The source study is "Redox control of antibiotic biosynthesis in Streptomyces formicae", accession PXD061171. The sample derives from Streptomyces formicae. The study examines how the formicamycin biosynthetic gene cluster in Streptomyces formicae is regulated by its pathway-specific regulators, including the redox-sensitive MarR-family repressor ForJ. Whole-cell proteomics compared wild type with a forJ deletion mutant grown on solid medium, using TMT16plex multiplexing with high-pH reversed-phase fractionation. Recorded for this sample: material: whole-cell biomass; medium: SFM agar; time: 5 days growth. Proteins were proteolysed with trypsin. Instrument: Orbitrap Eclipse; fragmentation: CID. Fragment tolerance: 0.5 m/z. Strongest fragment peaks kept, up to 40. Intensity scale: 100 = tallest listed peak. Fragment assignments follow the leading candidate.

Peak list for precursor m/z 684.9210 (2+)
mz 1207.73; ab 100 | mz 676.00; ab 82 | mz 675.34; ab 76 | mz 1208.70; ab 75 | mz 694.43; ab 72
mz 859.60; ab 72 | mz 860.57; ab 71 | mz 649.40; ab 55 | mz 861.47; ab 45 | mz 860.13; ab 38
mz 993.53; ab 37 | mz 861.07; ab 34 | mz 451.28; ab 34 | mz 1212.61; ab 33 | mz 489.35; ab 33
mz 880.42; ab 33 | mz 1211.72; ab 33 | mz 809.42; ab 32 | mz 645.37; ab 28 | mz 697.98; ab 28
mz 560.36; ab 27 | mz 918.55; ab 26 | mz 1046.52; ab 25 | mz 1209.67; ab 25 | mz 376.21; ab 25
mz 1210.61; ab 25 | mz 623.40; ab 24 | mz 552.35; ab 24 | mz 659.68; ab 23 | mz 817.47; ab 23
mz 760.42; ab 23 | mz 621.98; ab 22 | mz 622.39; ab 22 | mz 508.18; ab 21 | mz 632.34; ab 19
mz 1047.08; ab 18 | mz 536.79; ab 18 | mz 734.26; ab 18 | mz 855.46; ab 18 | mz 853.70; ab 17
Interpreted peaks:
mz,ion
376.21,b1
451.28,y1
489.35,b2
552.35,y2
560.36,b3
623.40,y3
675.34,b4
676.00,parent-18(2+)
694.43,y4
809.42,y5
817.47,b6
880.42,y6
918.55,b7
993.53,y7
Top candidate: [TMTpro]-ALADAATK[TMTpro]
Conf.: 98%
PTMs: a TMTpro tag on the N-terminus and a TMTpro tag on K8
Source protein: Putative ABC transporter integral membrane protein (KY5_0645, A0A291Q2B4)
Neutral mass: 1367.827 Da